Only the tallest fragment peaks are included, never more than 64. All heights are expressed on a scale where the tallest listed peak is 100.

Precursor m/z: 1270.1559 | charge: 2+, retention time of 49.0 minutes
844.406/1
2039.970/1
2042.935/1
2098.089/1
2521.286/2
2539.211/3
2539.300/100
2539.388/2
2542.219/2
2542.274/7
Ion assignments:
* 2098.089 = y19
* 844.406 = b8
* 2539.300 = prec
Best candidate: NIVN[Deamidated]STVDIYPSQVKDVMTISSK
Conf.: unlikely
Next best: N[Deamidated]IVNSTVDIYPSQVKDVMTISSK - unlikely
The fragments leave the site open.
Measured neutral mass: 2538.297 Da

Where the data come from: Sample organism: Chryseobacterium nematophagum. The digest was prepared with trypsin. The mass spectrometer was timsTOF HT.